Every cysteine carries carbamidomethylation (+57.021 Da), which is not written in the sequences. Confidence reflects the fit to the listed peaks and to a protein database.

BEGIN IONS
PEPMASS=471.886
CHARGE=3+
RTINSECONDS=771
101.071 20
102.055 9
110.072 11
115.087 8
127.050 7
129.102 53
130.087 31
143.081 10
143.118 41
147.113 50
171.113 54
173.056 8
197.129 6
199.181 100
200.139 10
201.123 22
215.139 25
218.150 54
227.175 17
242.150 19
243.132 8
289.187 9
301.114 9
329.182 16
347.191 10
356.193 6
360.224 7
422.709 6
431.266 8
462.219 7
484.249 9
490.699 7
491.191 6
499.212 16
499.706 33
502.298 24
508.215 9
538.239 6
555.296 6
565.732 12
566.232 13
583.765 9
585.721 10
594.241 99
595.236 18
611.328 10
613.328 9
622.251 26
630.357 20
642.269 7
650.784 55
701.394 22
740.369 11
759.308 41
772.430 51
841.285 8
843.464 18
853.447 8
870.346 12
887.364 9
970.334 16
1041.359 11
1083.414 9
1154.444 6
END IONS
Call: ILGDQQHCDEAK (prob. 99%)
Theoretical neutral mass: 1412.6354 Da | Intensity explained: 68% | Bonds covered: 11 of 11 | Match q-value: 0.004 | Observed mass: 1412.636 Da | Termini: one end was not made by the enzyme | Stretches of unproven order: none
Marked peaks:
147.113  y1
218.150  y2
347.191  y3
462.219  y4
622.251  y5
759.308  y6
887.364  y7
508.215  y8 2+
565.732  y9 2+
594.241  y10 2+
650.784  y11 2+
227.175  b2
129.102  y1-H2O
130.087  y1-NH3
200.139  y2-H2O
201.123  y2-NH3
329.182  y3-H2O
870.346  y7-NH3
499.212  y8-H2O 2+
499.706  y8-NH3 2+
642.269  y11-NH3 2+
199.181  a2
143.118  LG-CO internal
171.113  LG internal
173.056  GD internal
301.114  GDQ internal
101.071  imm. Q
102.055  imm. E
110.072  imm. H
566.232  y9 2+ 13C

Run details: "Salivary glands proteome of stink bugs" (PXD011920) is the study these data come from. For digestion, trypsin was used. Run on Q Exactive Plus.